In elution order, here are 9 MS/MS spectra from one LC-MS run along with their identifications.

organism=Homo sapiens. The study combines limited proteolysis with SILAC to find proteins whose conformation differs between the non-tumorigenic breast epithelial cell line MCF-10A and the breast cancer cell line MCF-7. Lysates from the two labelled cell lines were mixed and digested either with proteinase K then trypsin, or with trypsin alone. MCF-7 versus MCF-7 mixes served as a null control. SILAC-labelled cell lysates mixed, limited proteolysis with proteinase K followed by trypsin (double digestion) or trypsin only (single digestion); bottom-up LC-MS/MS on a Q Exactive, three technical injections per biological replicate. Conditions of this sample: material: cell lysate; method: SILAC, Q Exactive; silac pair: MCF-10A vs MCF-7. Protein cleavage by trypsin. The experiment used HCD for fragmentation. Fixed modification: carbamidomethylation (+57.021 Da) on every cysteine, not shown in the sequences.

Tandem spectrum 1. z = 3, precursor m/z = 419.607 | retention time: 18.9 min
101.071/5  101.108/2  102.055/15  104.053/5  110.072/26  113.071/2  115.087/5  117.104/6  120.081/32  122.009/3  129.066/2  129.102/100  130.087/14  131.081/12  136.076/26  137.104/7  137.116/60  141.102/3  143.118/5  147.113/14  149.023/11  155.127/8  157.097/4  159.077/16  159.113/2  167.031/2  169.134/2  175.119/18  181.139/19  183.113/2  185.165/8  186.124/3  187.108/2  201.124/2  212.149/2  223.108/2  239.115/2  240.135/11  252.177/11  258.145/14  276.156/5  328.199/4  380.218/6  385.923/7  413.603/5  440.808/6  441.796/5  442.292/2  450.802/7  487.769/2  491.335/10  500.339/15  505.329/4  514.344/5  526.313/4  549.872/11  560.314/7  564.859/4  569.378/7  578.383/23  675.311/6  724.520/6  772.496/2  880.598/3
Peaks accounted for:
y1 +K 147.113
y2 +E 276.156
y7 2+ 450.802
y8 2+ +V 500.339
y9 2+ +V 549.872
y10 2+ +G 578.383
y10 3+ 385.923
b2 +TG 159.077
b3 +V 258.145
b9 2+ 491.335
y1-H2O 129.102
y1-NH3 130.087
y7-H2O 2+ 441.796
y7-NH3 2+ 442.292
y10-H2O 2+ 569.378
b3-H2O 240.135
a2 131.081
prec-H2O 3+ 413.603
imm(K) 101.108
imm(E) 102.055
Candidate: TGVVKRLVKEK (prob. 99%)

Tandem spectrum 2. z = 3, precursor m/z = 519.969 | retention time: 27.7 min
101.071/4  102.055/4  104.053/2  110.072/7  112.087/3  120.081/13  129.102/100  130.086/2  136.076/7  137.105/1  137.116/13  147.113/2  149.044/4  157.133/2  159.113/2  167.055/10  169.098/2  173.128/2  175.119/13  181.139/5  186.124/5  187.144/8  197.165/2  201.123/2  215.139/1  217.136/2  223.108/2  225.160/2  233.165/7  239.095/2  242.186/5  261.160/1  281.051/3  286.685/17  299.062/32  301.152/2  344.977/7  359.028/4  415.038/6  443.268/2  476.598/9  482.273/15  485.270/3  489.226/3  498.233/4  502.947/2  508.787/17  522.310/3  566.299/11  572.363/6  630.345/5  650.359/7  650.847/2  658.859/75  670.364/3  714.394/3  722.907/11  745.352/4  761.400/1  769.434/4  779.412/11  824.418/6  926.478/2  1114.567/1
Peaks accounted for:
y1 +R 175.119
y4 +IQR 572.363
y4 2+ 286.685
y7 2+ +VVD 443.268
y8 2+ +M 508.787
y9 2+ +D 566.299
y10 2+ +K 630.345
y11 2+ +G 658.859
y12 2+ +K 722.907
y12 3+ 482.273
b2 +LK 242.186
y5-NH3 670.364
y6-NH3 769.434
y9-NH3 1114.567
y12-NH3 2+ 714.394
b2-NH3 225.160
GKD internal 301.152
imm(Q) 101.071
imm(M) 104.053
imm(R-NH3) 112.087
Candidate: LKGKDMVVDIQRR (prob. 99%)

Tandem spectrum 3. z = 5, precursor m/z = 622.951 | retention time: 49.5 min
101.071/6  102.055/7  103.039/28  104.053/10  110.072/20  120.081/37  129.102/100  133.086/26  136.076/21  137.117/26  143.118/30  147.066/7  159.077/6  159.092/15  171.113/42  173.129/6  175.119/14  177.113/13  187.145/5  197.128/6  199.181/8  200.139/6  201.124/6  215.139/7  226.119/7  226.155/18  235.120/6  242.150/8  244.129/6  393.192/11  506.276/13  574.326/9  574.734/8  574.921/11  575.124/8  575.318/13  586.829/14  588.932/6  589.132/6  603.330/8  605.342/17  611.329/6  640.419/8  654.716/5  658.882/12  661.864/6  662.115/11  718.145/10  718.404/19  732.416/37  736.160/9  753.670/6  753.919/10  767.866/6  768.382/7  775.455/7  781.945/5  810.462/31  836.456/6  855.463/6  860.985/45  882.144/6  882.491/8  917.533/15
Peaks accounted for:
y1 +R 175.119
y12 2+ 658.882
y13 2+ +F 732.416
y14 2+ +V 781.945
y15 2+ +G 810.462
y16 2+ +T 860.985
y16 3+ 574.326
y17 2+ +L 917.533
y18 3+ +K 654.716
y22 3+ 836.456
y23 3+ +H 882.144
y26 5+ +APK 588.932
b2 +VA 171.113
b3 +A 242.150
y3-NH3 2+ 200.139
a2 143.118
imm(M) 104.053
imm(H) 110.072
imm(F) 120.081
imm(W) 159.092
y26 5+ isotope 589.132
Candidate: VAAPKHWMLDKLTGVFAPRPSTGPHKLR (prob. 90%)

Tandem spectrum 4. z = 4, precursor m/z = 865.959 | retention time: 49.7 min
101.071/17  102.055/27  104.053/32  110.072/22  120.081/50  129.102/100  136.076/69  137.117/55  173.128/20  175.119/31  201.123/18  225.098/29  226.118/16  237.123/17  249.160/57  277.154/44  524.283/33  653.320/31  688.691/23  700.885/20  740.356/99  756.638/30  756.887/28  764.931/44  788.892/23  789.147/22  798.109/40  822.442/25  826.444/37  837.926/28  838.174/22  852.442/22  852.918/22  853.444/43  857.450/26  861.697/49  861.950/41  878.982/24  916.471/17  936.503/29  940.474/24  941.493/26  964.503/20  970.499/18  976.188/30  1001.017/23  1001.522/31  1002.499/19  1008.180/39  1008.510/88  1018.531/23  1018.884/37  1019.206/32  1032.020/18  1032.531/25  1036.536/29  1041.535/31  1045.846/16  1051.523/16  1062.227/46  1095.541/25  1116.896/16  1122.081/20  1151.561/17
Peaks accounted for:
y1 +R 175.119
y12 2+ 700.885
y13 2+ +K 764.931
y14 2+ +D 822.442
y15 2+ +I 878.982
y16 2+ +D 936.503
y17 2+ +E 1001.017
y18 2+ +A 1036.536
y27 3+ 1018.531
y28 3+ +M 1062.227
b2 +LY 277.154
b15 2+ 852.918
a2 249.160
prec-NH3 4+ 861.697
imm(Q) 101.071
imm(E) 102.055
imm(M) 104.053
imm(F) 120.081
imm(Y) 136.076
prec-NH3 4+ isotope 861.950
y17 2+ isotope 1001.522
Candidate: LYMKARPFPDGLAEDIDKGEVSARQELKQR (prob. 90%)

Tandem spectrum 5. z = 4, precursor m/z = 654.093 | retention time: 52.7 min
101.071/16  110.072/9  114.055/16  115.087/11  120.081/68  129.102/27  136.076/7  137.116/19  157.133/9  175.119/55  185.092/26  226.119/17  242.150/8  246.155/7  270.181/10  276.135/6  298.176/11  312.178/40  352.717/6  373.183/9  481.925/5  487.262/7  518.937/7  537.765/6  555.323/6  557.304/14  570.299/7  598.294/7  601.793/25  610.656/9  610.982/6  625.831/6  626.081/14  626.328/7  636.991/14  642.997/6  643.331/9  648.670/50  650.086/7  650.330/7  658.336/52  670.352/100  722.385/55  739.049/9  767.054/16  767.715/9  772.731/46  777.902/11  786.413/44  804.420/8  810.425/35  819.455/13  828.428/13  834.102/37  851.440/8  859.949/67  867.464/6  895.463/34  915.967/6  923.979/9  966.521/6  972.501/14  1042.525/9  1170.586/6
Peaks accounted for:
y1 +R 175.119
y2 +H 312.178
y7 2+ 537.765
y8 2+ +Q 601.793
y9 2+ +L 658.336
y10 2+ +K 722.385
y10 3+ 481.925
y11 2+ +Q 786.413
y12 2+ +F 859.949
y13 2+ +Q 923.979
y14 2+ +P 972.501
y14 3+ 648.670
y16 3+ +RD 739.049
y17 3+ +T 772.731
y18 3+ +L 810.425
y19 3+ +A 834.102
y19 4+ 625.831
b1 +(ac)-A 114.055
b2 +A 185.092
b3 +L 298.176
b5 +TR 555.323
b6 +D 670.352
b8 +PQ 895.463
b9 +F 1042.525
b10 +Q 1170.586
y11-NH3 2+ 777.902
y12-NH3 2+ 851.440
a3 270.181
a8 867.464
PQ internal 226.119
LQ internal 242.150
QF internal 276.135
TRD internal 373.183
imm(Q) 101.071
imm(H) 110.072
imm(F) 120.081
imm(Y) 136.076
y19 4+ isotope 626.081
y19 4+ 2nd isotope 626.328
Candidate: (ac)-AALTRDPQFQKLQQWYREHR (prob. 99%)

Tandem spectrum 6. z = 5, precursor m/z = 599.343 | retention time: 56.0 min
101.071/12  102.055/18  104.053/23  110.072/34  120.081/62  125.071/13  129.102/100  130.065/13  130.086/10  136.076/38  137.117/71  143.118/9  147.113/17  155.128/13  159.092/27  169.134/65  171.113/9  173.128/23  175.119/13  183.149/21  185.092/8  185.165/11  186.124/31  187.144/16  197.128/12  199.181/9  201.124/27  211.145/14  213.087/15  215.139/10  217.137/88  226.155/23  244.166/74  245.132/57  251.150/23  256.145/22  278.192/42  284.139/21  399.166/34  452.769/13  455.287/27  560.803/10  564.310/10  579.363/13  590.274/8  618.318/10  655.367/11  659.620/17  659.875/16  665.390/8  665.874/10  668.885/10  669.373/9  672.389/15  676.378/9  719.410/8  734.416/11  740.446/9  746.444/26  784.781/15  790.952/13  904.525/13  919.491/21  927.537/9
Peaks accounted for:
y1 +K 147.113
y2 +P 244.166
y6 672.389
y10 2+ 560.803
y12 2+ +PL 665.874
y17 2+ 927.537
y21 3+ 746.444
y22 3+ +D 784.781
b2 +IM 245.132
y1-H2O 129.102
y1-NH3 130.086
y2-H2O 226.155
y6-NH3 655.367
a2 217.137
PWD internal 399.166
imm(E) 102.055
imm(M) 104.053
imm(H) 110.072
imm(W) 159.092
Candidate: IMLPWDPTGKIGPKKPLPDHVSIVEPK (prob. 90%)

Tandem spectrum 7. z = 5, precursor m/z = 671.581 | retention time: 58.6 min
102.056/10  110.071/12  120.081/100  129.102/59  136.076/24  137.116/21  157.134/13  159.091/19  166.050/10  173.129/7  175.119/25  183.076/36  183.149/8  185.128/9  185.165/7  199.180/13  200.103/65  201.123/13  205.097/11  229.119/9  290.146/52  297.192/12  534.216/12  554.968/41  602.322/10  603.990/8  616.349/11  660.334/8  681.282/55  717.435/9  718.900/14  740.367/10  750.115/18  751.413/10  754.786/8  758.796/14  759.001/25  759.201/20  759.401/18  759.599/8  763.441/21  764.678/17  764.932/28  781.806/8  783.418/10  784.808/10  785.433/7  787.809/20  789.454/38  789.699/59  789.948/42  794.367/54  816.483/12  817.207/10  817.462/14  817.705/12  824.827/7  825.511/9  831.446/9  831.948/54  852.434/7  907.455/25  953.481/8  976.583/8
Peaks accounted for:
y1 +R 175.119
y2 +D 290.146
y4 +ED 534.216
y5 +F 681.282
y6 +I 794.367
y7 +I 907.455
y10 2+ +PAK 602.322
y19 3+ 763.441
b2 +AQ 200.103
b9 852.434
b10 +T 953.481
b23 3+ 816.483
b2-NH3 183.076
PAK internal 297.192
imm(E) 102.056
imm(F) 120.081
Candidate: AQVARPGGDTIFGKIIRKEIPAKIIFEDDR (prob. 90%)

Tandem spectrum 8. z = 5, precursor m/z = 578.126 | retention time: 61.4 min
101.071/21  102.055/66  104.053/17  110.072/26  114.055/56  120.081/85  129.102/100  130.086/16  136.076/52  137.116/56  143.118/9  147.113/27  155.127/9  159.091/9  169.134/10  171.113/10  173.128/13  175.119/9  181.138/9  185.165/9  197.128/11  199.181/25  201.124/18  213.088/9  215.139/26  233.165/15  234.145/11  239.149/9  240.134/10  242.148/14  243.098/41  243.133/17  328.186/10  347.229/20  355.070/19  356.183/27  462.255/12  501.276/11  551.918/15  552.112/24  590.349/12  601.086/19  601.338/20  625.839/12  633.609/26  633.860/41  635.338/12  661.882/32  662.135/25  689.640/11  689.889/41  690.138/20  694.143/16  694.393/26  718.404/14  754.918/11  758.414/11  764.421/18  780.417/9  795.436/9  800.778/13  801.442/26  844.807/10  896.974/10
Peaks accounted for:
y1 +K 147.113
y2 +S 234.145
y3 +L 347.229
y4 +D 462.255
y5 +K 590.349
y6 +Q 718.404
y10 2+ 625.839
y11 2+ +K 689.889
y15 2+ 896.974
b1 +(ac)-A 114.055
b2 +E 243.098
b3 +L 356.183
b13 2+ 754.918
y1-H2O 129.102
y1-NH3 130.086
y13-NH3 2+ 795.436
a3 328.186
imm(Q) 101.071
imm(E) 102.055
imm(Y) 136.076
Candidate: (ac)-AELIQKKLQGEVEKYQQLQKDLSK (prob. 99%)

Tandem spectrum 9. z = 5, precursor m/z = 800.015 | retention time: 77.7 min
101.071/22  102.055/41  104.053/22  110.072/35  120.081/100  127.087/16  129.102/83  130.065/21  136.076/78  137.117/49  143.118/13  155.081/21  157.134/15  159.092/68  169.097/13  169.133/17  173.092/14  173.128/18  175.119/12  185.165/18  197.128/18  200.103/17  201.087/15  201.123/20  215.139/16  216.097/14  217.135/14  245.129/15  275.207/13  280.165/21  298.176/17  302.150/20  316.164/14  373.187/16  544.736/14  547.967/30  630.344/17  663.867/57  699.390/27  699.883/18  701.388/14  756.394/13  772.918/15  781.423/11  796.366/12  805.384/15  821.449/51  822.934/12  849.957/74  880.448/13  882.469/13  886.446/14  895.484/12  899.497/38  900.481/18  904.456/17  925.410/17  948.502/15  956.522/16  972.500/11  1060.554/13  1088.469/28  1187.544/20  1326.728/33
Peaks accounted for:
y2 +KK 275.207
y5 +PEE 630.344
y6 +A 701.388
y12 1326.728
y12 2+ 663.867
y13 2+ +A 699.390
y14 2+ +F 772.918
y15 2+ +P 821.449
y15 3+ 547.967
y16 2+ +G 849.957
y17 2+ +V 899.497
b2 +EA 201.087
b7 796.366
b8 +E 925.410
b9 +Y 1088.469
b9 2+ 544.736
b10 +V 1187.544
y1-H2O 129.102
a1 102.055
a2 173.092
GP-CO internal 127.087
GP internal 155.081
AP internal 169.097
PV-CO internal 169.133
VT-CO internal 173.128
PV internal 197.128
AQ internal 200.103
VT internal 201.123
IT internal 215.139
NT internal 216.097
PF-CO internal 217.135
PF internal 245.129
TPV-H2O internal 280.165
TPV internal 298.176
GPF internal 302.150
PFA internal 316.164
GPFA internal 373.187
imm(Q) 101.071
imm(M) 104.053
imm(H) 110.072
imm(F) 120.081
imm(Y) 136.076
imm(W) 159.092
Candidate: EALDHMVEYVAQNTPVTWLVGPFAPGITEKAPEEKK via the M+1 peak (prob. 85%)